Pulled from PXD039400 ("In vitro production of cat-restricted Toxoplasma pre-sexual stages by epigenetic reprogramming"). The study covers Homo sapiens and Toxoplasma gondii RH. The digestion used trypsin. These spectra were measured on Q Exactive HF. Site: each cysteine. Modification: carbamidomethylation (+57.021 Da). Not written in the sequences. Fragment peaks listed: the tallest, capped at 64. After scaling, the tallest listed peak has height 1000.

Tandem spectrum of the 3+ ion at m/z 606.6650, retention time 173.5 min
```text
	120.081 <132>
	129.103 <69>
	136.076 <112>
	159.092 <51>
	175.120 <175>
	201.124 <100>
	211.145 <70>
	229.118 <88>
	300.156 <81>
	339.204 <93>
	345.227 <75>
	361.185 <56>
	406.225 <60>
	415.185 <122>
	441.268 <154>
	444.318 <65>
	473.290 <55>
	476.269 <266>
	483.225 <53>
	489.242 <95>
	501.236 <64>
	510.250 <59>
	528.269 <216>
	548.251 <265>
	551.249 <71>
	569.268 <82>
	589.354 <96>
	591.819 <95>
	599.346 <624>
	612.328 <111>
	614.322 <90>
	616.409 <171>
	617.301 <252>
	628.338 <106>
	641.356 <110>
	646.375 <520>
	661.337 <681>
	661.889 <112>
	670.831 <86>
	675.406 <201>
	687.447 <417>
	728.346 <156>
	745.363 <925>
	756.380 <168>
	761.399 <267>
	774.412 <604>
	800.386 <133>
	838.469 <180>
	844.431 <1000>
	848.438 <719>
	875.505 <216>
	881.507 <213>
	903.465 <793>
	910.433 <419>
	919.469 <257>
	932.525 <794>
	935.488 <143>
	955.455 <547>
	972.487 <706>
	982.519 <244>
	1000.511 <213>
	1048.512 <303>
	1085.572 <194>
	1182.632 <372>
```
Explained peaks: 932.525 -> y(10) | 687.447 -> y(7) | 875.505 -> y(9) | 1000.511 -> b(11) | 616.409 -> y(6) | 129.103 -> y(1)-18 | 444.318 -> y(4)
Best match: SKENGGSLIGGMATAALLK - strong, 90%
Elemental formula: C77H136N22O26S; Monoisotopic mass: 1816.9717 Da; Precursor mass error: +0.8 ppm; Share of listed intensity explained: 12%; Protein match: Putative transmembrane protein (BN1205_014440, A0A0F7UMW9); Residues: 353-371; Species: Toxoplasma gondii; Neutral mass: 1816.973 Da; Order not fixed by the main ion series: S1-I9, T14-A15, A16-K19